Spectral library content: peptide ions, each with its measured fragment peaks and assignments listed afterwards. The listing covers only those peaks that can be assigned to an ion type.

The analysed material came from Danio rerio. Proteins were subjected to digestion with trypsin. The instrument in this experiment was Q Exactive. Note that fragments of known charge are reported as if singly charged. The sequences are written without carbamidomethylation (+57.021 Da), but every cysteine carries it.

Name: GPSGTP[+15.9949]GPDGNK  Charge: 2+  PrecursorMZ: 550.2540
127.09 | 0.34 (a2);
129.10 | 0.68 (y1-H2O);
130.09 | 0.14 (y1-NH3);
147.11 | 0.60 (y1);
155.08 | 0.39 (b2);
167.08 | 0.07 (internal PS-H2O);
185.09 | 0.08 (internal PS);
224.10 | 0.07 (b3-H2O);
242.11 | 0.15 (b3);
318.18 | 0.12 (y3);
350.67 | 0.09 (y7 2+);
382.17 | 0.10 (b5-H2O);
530.26 | 0.09 (y5);
541.25 | 0.13 (precursor-H2O 2+);
587.27 | 0.07 (y6);
700.33 | 1.00 (y7);
858.39 | 0.06 (y9);
945.42 | 0.30 (y10)
Estimated confidence: 90%

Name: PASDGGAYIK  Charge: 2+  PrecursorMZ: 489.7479
101.07 | 0.12 (internal GA-CO);
129.07 | 0.08 (internal GA);
129.10 | 0.36 (y1-H2O);
130.09 | 0.29 (y1-NH3);
136.08 | 0.35 (immonium Y);
141.10 | 1.00 (a2);
147.11 | 0.56 (y1);
169.10 | 0.75 (b2);
256.13 | 0.09 (b3);
260.20 | 0.24 (y2);
371.15 | 0.12 (b4);
556.23 | 0.09 (b7);
608.34 | 0.18 (y6);
810.40 | 0.92 (y8);
881.43 | 0.76 (y9)
Estimated confidence: 99%

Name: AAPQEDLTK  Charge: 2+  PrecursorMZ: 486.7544
101.07 | 0.03 (immonium Q);
102.06 | 0.02 (immonium E);
115.09 | 0.17 (a2);
129.10 | 0.15 (y1-H2O);
130.09 | 0.09 (y1-NH3);
143.08 | 0.10 (b2);
147.11 | 0.15 (y1);
198.12 | 0.03 (internal PQ-CO);
226.12 | 0.07 (internal PQ);
230.15 | 0.02 (y2-H2O);
248.16 | 0.04 (y2);
355.16 | 0.03 (internal PQE);
361.24 | 0.01 (y3);
470.19 | 0.07 (internal PQED);
583.27 | 0.04 (internal PQEDL);
605.31 | 0.07 (y5);
716.34 | 0.06 (y6-NH3);
733.37 | 0.10 (y6);
830.42 | 1.00 (y7)
Estimated confidence: 99%

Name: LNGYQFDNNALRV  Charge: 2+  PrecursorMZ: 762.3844
101.07 | 0.19 (immonium Q);
120.08 | 0.37 (immonium F);
136.08 | 0.70 (immonium Y);
172.07 | 0.11 (internal NG);
211.11 | 0.09 (b2-NH3);
228.13 | 0.38 (b2);
274.19 | 0.17 (y2);
285.16 | 0.34 (b3);
335.14 | 0.11 (internal NGY);
458.31 | 0.09 (y4);
572.35 | 0.12 (y5);
686.40 | 0.38 (y6);
801.42 | 0.35 (y7);
948.49 | 1.00 (y8);
1058.53 | 0.09 (y9-H2O);
1059.53 | 0.13 (y9-NH3);
1076.55 | 0.70 (y9);
1239.62 | 0.13 (y10);
1296.63 | 0.26 (y11)
Estimated confidence: 99%